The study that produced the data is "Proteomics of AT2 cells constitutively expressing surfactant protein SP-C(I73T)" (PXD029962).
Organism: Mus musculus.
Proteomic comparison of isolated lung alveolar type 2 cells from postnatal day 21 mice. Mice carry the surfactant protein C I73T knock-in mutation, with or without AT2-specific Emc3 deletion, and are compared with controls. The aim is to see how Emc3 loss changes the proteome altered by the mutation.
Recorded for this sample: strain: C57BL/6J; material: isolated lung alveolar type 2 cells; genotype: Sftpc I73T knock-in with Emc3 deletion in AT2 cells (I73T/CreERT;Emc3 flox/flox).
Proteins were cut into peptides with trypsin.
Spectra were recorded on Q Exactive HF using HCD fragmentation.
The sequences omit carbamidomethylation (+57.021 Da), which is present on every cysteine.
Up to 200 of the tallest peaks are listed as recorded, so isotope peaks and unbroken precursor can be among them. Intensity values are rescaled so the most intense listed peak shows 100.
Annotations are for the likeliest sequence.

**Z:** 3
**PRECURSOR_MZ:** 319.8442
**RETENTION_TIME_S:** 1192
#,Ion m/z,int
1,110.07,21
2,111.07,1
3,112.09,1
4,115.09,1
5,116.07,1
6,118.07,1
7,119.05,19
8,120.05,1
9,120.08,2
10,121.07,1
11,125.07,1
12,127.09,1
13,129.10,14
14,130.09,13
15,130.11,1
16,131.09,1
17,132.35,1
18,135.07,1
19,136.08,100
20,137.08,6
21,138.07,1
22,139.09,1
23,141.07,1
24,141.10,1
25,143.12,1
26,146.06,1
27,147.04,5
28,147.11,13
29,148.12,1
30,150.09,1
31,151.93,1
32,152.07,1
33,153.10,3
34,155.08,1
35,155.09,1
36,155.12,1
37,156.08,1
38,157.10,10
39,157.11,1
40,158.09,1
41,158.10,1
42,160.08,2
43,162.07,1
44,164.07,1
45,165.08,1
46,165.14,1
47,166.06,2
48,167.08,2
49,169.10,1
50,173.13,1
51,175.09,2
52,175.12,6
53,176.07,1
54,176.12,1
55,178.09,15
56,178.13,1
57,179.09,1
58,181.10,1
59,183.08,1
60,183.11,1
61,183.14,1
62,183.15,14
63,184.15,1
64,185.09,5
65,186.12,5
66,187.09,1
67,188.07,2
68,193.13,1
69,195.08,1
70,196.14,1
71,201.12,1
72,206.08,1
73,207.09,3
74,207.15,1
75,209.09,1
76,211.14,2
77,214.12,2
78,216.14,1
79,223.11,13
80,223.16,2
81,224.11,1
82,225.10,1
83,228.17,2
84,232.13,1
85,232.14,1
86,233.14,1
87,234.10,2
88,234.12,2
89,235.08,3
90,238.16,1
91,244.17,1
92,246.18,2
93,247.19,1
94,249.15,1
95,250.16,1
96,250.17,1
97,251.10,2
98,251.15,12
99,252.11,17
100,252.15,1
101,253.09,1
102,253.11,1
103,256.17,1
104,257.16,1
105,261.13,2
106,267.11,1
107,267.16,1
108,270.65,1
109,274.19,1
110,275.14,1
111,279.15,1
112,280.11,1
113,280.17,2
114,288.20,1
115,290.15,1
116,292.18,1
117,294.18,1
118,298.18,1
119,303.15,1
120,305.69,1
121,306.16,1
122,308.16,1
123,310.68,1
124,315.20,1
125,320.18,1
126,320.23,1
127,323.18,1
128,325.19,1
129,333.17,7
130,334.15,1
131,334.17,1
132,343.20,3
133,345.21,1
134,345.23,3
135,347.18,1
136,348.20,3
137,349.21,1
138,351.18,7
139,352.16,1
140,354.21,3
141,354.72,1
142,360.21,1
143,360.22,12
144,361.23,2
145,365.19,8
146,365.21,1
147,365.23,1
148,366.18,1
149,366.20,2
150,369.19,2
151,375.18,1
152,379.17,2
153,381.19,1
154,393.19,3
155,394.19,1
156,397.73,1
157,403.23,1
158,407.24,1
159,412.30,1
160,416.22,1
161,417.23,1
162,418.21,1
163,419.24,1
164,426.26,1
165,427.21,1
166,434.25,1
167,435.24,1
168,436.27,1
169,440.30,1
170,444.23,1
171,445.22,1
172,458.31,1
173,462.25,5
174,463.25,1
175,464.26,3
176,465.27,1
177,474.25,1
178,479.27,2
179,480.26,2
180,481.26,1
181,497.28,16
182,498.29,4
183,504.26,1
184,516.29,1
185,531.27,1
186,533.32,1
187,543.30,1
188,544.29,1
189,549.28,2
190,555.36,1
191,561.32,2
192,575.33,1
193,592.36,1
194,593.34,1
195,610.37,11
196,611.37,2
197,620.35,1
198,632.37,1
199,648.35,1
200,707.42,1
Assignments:
mz,ion
147.11,y1
246.18,y2
360.22,y3
497.28,y4
249.15,y4 2+
610.37,y5
305.69,y5 2+
707.42,y6
354.21,y6 2+
397.73,y7 2+
251.10,b2
129.10,y1-H2O
130.09,y1-NH3
228.17,y2-H2O
343.20,y3-NH3
479.27,y4-H2O
480.26,y4-NH3
593.34,y5-NH3
223.11,a2
157.10,int SP-CO
167.08,int SP-H2O
183.15,int PL-CO
185.09,int SP
186.12,int NV-CO
211.14,int PL
214.12,int NV
223.16,int LH-CO
224.11,int HN-CO
251.15,int LH
252.11,int HN
280.17,int SPL-H2O
298.18,int SPL
348.20,int PLH
351.18,int HNV
365.19,int LHN
435.24,int SPLH
462.25,int PLHN
464.26,int LHNV
561.32,int PLHNV
110.07,imm H
136.08,imm Y
111.07,imm H isotope
130.11,y1-H2O isotope
131.09,y1-NH3 isotope
137.08,imm Y isotope
148.12,y1 isotope
158.10,int SP-CO isotope
184.15,int PL-CO isotope
247.19,y2 isotope
252.15,int LH isotope
253.11,int HN isotope
349.21,int PLH isotope
354.72,y6 2+ isotope
361.23,y3 isotope
463.25,int PLHN isotope
465.27,int LHNV isotope
481.26,y4-NH3 isotope
498.29,y4 isotope
611.37,y5 isotope
Match: YSPLHNVK
Probability correct: 0.99
PTMs: none; Elemental formula: C44H68N12O12; Precursor mass error: +2.9 ppm; Matched intensity: 68%; Cleavages seen: 7 of 7; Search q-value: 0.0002; Organism: Mus musculus